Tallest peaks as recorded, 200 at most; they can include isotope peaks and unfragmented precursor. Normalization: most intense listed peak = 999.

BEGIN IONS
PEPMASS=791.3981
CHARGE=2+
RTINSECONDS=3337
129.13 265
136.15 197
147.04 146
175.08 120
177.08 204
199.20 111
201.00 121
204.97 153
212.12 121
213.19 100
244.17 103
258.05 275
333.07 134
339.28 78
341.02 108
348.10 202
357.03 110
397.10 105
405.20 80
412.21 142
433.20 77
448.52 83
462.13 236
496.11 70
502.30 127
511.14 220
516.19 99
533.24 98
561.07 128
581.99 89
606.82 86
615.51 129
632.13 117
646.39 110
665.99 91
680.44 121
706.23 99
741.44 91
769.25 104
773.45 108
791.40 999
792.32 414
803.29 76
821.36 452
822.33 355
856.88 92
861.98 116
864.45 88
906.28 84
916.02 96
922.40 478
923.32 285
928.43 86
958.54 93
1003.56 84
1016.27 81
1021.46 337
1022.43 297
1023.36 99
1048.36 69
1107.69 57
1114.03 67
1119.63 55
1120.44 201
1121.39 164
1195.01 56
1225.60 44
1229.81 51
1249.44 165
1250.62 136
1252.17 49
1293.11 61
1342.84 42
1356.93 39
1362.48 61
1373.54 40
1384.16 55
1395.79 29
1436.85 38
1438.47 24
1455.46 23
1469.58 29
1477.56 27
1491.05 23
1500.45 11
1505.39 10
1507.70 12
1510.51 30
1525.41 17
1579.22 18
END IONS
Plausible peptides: {"GFQEVVTPNVYNSK": 0.99}
PTMs: none
Molecular formula: C71H108N18O23
Calculated monoisotopic mass: 1580.7835 Da
Precursor mass error: -1.2 ppm
Observed mass: 1580.782 Da
Order not fixed by the main ion series: G1-F2, P8-V10, N12-S13
Labelled peaks:
| m/z | ion |
|---|---|
| 147.04 | y1 +K |
| 348.10 | y3 +NS |
| 511.14 | y4 +Y |
| 821.36 | y7 +PNV |
| 922.40 | y8 +T |
| 1021.46 | y9 +V |
| 1120.44 | y10 +V |
| 1249.44 | y11 +E |
| 204.97 | b2 +GF |
| 333.07 | b3 +Q |
| 462.13 | b4 +E |
| 706.23 | y6-H2O |
| 803.29 | y7-H2O |
| 680.44 | y12-H2O 2+ |
| 1507.70 | y13-NH3 |
| 177.08 | a2 |
| 533.24 | a5 |
| 561.07 | b5 or y10 2+ |
| 136.15 | Y immonium |
| 923.32 | y8 isotope |
| 1121.39 | y10 isotope |
| 1250.62 | y11 isotope |

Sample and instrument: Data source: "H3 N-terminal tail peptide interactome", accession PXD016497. Biological source: Xenopus laevis. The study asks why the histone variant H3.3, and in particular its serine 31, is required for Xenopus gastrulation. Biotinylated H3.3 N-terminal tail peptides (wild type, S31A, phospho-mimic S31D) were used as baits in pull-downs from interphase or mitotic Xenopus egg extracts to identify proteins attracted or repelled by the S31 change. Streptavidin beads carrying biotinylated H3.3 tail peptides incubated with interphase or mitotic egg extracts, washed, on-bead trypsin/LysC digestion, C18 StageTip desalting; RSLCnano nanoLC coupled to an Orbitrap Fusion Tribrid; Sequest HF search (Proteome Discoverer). The sample: material: egg extract; extract: biotinylated H3.3 N-terminal tail peptide pull-down, streptavidin beads. The digestion used trypsin. Fragment ions were generated by HCD. Fragments were measured at unit resolution, so match them within 0.5 m/z.